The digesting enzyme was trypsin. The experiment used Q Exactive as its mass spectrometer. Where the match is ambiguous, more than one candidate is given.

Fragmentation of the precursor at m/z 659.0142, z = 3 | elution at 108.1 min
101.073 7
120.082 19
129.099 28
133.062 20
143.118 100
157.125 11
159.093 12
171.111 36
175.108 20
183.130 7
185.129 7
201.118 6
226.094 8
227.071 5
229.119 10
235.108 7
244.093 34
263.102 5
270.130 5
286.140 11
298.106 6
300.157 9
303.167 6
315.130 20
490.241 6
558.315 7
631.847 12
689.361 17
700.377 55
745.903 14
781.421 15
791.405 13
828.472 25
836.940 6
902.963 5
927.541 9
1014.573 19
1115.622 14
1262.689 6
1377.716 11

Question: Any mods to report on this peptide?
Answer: None to report.

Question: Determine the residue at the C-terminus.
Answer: Arginine (R)

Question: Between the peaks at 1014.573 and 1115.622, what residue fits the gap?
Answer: Difference 101.049, in line with threonine (T) (residue mass 101.048).

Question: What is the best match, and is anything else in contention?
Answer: GLDQAIDFTSVKPIWER (0.99)

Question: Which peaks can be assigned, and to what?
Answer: imm F (120.082), a_2 (143.118), imm W (159.093), b_2 (171.111), int AI (185.129), int LD (229.119), int DF-CO (235.108), int DQ (244.093), int DF (263.102), b_3 (286.140), int AID (300.157), int DQA (315.130), y_3 (490.241), y_9 2+ (558.315), y_10 2+ (631.847), y_11 2+ (689.361), y_5 (700.377), y_12 2+ (745.903), y_13 2+ (781.421), y_6 (828.472), y_14-NH3 2+ (836.940), y_15 2+ (902.963), y_7 (927.541), y_8 (1014.573), y_9 (1115.622), y_10 (1262.689), y_11 (1377.716)

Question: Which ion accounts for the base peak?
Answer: m/z 143.118, ion a_2, the first 2 residues (GL), charge 1+, minus CO.

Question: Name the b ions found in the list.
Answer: b2 and b3.